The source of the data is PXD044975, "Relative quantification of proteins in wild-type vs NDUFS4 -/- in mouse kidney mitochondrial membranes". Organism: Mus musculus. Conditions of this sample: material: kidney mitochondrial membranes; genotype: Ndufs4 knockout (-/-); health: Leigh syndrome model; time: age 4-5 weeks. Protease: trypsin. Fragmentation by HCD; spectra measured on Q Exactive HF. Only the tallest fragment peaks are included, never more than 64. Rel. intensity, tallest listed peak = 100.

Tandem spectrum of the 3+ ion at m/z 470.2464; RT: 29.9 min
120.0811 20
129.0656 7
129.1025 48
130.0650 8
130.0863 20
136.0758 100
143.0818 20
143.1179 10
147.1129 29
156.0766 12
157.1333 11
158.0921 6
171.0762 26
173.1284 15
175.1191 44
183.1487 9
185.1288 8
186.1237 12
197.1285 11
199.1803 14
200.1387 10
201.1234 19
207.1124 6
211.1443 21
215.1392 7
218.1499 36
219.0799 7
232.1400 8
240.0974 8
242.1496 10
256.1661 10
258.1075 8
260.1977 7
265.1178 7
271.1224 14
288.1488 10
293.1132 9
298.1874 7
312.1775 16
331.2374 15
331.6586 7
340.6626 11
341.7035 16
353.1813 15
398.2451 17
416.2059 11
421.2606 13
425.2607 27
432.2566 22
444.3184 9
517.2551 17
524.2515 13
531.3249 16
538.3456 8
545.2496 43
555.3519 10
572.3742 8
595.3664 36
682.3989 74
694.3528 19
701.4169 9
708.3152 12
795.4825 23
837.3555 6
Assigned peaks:
147.11 y1 +K
218.15 y2 +A
331.24 y3 +I
444.32 y4 +L
572.37 y5 +Q
701.42 y6 +E
288.15 b2 +MR
416.21 b3 +Q
545.25 b4 +E
708.32 b5 +Y
837.36 b6 +E
129.10 y1-H2O
130.09 y1-NH3
200.14 y2-H2O
201.12 y2-NH3
555.35 y5-NH3
271.12 b2-NH3
517.26 a4
136.08 Y immonium
What it could be:
- MRQEYEQLIAK (prob. 99%)
Modifications: none | Molecular formula: C61H101N17O19S | Precursor error: -0.5 ppm | Protein match: Keratin, type I cytoskeletal 9 (KRT9, P35527) | Location: 326-336 | Taxon: Homo sapiens | Order not shown by the fragments: M1-R2